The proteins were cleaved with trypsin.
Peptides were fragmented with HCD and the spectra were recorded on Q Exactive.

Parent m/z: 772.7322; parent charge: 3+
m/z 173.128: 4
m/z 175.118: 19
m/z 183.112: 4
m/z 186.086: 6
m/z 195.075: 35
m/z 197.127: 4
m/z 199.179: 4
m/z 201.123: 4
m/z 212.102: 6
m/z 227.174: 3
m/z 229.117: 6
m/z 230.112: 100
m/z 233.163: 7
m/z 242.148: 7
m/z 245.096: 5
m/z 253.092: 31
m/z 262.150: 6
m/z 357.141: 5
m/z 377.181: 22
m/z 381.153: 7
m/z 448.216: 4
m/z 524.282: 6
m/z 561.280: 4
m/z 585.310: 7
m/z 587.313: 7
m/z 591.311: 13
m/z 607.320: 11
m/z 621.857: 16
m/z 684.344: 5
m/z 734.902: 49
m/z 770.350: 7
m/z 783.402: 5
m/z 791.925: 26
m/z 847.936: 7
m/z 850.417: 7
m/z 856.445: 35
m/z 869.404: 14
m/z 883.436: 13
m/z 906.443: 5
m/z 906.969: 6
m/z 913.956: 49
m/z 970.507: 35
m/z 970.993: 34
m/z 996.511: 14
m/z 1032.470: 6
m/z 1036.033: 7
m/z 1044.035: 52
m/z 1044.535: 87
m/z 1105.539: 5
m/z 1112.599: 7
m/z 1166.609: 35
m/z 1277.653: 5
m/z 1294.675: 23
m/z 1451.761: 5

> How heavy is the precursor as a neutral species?
Subtract 1.00728 from the m/z and multiply the result by 3: 2315.175 Da.

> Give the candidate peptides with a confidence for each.
TQFIDENPELFQLRPAQNR (99%)

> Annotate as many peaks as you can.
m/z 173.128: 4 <n/a>
m/z 175.118: 19 <y(1)+>
m/z 183.112: 4 <n/a>
m/z 186.086: 6 <n/a>
m/z 195.075: 35 <n/a>
m/z 197.127: 4 <n/a>
m/z 199.179: 4 <n/a>
m/z 201.123: 4 <internal ID-CO>
m/z 212.102: 6 <b(2)-H2O+>
m/z 227.174: 3 <n/a>
m/z 229.117: 6 <internal ID>
m/z 230.112: 100 <b(2)+>
m/z 233.163: 7 <n/a>
m/z 242.148: 7 <internal QL>
m/z 245.096: 5 <n/a>
m/z 253.092: 31 <n/a>
m/z 262.150: 6 <n/a>
m/z 357.141: 5 <n/a>
m/z 377.181: 22 <b(3)+>
m/z 381.153: 7 <n/a>
m/z 448.216: 4 <n/a>
m/z 524.282: 6 <n/a>
m/z 561.280: 4 <n/a>
m/z 585.310: 7 <y(5)+>
m/z 587.313: 7 <n/a>
m/z 591.311: 13 <n/a>
m/z 607.320: 11 <n/a>
m/z 621.857: 16 <y(10)++>
m/z 684.344: 5 <n/a>
m/z 734.902: 49 <y(12)++>
m/z 770.350: 7 <n/a>
m/z 783.402: 5 <n/a>
m/z 791.925: 26 <y(13)++>
m/z 847.936: 7 <y(14)-NH3++>
m/z 850.417: 7 <n/a>
m/z 856.445: 35 <y(14)++>
m/z 869.404: 14 <n/a>
m/z 883.436: 13 <n/a>
m/z 906.443: 5 <b(15)-NH3++>
m/z 906.969: 6 <n/a>
m/z 913.956: 49 <y(15)++>
m/z 970.507: 35 <y(16)++>
m/z 970.993: 34 <n/a>
m/z 996.511: 14 <n/a>
m/z 1032.470: 6 <n/a>
m/z 1036.033: 7 <n/a>
m/z 1044.035: 52 <y(17)++>
m/z 1044.535: 87 <y(17)++ isotope>
m/z 1105.539: 5 <n/a>
m/z 1112.599: 7 <y(9)-NH3+>
m/z 1166.609: 35 <n/a>
m/z 1277.653: 5 <n/a>
m/z 1294.675: 23 <n/a>
m/z 1451.761: 5 <y(12)-NH3+>

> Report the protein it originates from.
Pyruvate carboxylase, mitochondrial (Pc, Q05920), residues 478 to 496 (shared; other genes: 1).

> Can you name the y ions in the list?
y1, y5, y10, y12, y13, y14, y15, y16 and y17.

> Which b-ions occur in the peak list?
b2 and b3.